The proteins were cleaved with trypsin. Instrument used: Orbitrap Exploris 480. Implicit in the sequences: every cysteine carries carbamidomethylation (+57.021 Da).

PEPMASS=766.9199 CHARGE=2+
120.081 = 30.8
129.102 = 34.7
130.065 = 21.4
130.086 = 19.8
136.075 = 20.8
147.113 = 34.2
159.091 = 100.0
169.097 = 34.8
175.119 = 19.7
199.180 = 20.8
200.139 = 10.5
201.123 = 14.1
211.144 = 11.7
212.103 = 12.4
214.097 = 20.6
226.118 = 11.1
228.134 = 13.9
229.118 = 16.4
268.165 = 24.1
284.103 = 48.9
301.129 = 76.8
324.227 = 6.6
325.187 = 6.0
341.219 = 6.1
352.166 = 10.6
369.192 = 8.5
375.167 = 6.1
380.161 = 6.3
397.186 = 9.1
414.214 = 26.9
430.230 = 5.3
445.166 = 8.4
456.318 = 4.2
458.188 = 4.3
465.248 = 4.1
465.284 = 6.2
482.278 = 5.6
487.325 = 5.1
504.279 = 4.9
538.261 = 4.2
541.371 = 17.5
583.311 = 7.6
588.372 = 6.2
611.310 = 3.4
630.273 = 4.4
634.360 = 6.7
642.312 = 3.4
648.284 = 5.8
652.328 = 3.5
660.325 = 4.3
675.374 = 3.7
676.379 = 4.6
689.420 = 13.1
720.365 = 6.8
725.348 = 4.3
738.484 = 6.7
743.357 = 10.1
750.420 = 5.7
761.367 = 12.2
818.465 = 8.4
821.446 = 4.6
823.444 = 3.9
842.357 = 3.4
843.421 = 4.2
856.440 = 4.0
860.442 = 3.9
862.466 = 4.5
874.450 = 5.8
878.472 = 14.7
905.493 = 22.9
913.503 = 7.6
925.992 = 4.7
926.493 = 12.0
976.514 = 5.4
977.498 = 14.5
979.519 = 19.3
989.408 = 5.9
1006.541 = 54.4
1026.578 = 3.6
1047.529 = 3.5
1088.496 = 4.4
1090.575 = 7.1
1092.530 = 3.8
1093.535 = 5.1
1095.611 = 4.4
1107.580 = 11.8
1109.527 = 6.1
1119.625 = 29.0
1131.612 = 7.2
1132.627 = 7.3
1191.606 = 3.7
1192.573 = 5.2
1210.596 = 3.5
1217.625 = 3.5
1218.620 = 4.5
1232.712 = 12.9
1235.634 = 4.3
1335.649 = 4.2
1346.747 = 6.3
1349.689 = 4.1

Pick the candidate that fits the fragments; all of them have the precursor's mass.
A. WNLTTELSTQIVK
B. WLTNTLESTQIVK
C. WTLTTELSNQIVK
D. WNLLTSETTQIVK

The answer is D.

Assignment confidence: 0.99
Annotated peaks: {"y1+ +K": 147.11, "y4+ +QIV": 487.33, "y5+ +T": 588.37, "y6+ +T": 689.42, "y7+ +E": 818.47, "y8+ +S": 905.49, "y9+ +T": 1006.54, "y10+ +L": 1119.63, "y11+ +L": 1232.71, "y12+ +N": 1346.75, "b2+ +WN": 301.13, "b3+ +L": 414.21, "y1-H2O+": 129.10, "y1-NH3+": 130.09, "b2-NH3+": 284.10, "b3-NH3+": 397.19, "internal NLL": 341.22, "Imm-W": 159.09}